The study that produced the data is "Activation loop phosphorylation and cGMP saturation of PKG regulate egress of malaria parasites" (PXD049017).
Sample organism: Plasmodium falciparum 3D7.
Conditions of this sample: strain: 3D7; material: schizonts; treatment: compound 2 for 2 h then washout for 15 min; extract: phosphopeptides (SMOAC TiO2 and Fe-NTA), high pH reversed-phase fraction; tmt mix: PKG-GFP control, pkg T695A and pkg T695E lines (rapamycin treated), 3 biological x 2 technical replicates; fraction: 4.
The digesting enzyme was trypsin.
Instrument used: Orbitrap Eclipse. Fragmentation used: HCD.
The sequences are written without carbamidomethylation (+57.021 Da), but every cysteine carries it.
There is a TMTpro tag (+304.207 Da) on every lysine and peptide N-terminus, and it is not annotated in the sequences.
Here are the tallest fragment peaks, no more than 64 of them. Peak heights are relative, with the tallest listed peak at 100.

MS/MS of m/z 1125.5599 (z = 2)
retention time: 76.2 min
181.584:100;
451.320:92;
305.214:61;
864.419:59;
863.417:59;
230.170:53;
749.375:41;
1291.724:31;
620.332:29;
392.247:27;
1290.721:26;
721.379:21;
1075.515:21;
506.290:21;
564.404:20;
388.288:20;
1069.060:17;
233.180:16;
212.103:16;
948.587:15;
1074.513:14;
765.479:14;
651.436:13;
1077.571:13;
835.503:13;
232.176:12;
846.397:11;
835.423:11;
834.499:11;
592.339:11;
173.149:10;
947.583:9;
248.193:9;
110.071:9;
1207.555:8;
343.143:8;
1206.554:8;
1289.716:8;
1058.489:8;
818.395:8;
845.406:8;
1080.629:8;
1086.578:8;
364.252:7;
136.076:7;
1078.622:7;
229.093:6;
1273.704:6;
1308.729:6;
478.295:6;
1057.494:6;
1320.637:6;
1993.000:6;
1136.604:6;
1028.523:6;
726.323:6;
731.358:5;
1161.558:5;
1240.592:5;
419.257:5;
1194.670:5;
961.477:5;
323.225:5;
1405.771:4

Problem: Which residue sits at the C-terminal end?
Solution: Residue: lysine (K).

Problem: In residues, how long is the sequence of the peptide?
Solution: Residues: 14.

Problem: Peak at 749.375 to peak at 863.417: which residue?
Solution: The difference is 114.042, which corresponds to asparagine (N), residue mass 114.043.

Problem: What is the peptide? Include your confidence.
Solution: SNNENPNMLS[Phospho]NSLK
Conf.: confident, 99%

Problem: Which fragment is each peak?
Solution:
212.103	internal NP
229.093	internal NN
305.214	intact tag
343.143	internal PNM
364.252	a_1
392.247	b_1
451.320	y_1
478.295	a_2
506.290	b_2
564.404	y_2
592.339	a_3
620.332	b_3
651.436	y_3
721.379	a_4
731.358	b_4-H2O
749.375	b_4
765.479	y_4
834.499	y_5-H3PO4
835.423	a_5
845.406	b_5-H2O
846.397	b_5-NH3
863.417	b_5
864.419	b_5 isotope
947.583	y_6-H3PO4
1057.494	b_7-NH3
1058.489	b_7-NH3 isotope
1074.513	b_7
1078.622	y_7-H3PO4
1289.716	y_9-H3PO4

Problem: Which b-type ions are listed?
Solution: b1, b2, b3, b4, b5 and b7.